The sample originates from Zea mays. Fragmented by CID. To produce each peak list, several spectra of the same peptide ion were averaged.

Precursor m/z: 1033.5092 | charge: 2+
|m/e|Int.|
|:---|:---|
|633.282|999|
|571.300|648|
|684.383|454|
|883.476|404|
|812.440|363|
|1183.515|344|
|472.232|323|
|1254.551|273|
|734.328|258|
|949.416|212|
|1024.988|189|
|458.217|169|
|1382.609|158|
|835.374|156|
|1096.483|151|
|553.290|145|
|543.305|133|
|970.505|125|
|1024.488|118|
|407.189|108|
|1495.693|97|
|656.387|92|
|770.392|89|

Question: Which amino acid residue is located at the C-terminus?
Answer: K, lysine.

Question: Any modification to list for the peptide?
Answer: No, there is none to report.

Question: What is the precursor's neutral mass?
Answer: 2065.004 Da, where the mass equals 2 times (m/z − 1.00728).

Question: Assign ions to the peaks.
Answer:
- 407.19: y3
- 633.28: y5
- 734.33: y6
- 835.37: y7
- 949.42: y8
- 1096.48: y9
- 1183.52: y10
- 1254.55: y11
- 1382.61: y12
- 1495.69: y13
- 472.23: b5
- 571.30: b6
- 684.38: b7
- 812.44: b8
- 883.48: b9
- 970.51: b10
- 553.29: b6-H2O
- 543.31: a6
- 656.39: a7
- 1024.49: precursor-H2O++
- 1024.99: precursor-NH3++

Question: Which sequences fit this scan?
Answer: {"AISAEVLQASFNTTPEMEK": "very strong"}

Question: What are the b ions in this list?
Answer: b5, b6, b7, b8, b9 and b10.

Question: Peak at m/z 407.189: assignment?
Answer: m/z 407.189, ion y3, the last 3 residues (MEK), charge 1+.

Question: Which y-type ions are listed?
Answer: y3, y5, y6, y7, y8, y9, y10, y11, y12 and y13.